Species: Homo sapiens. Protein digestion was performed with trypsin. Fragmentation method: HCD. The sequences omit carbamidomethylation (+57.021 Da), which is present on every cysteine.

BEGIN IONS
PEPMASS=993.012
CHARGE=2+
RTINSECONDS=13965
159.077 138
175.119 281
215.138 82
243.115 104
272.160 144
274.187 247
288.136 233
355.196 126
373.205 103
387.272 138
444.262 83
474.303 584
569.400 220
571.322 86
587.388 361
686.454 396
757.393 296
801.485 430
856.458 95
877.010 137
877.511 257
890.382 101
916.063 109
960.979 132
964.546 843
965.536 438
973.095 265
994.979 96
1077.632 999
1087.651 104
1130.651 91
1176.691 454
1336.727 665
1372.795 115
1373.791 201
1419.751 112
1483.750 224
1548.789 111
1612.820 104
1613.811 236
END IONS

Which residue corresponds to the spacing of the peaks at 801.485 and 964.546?
The interval measures 163.061 and matches tyrosine (Y), residue mass 163.063.

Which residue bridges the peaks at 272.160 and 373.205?
The observed gap, 101.045, agrees with the residue mass of threonine (T), 101.048.

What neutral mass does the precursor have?
First m/z − 1.00728, then × 2: 1984.009 Da.

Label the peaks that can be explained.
{"b2": 159.077, "y1": 175.119, "LT internal": 215.138, "b3": 272.160, "y2": 274.187, "b4-H2O": 355.196, "b4": 373.205, "y3": 387.272, "y4": 474.303, "y5": 587.388, "y6": 686.454, "y7": 801.485, "b8-H2O": 890.382, "y8": 964.546, "y9": 1077.632, "y10": 1176.691, "y11": 1336.727, "y12": 1483.750, "y13": 1612.820}

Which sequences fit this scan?
SALTEM(ox)CVLYDVLSIVR (very high)

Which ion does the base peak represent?
m/z 1077.632 corresponds to y9, i.e. the last 9 residues (LYDVLSIVR), charge 1+.

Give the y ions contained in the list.
y1, y2, y3, y4, y5, y6, y7, y8, y9, y10, y11, y12 and y13.

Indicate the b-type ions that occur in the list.
b2, b3 and b4.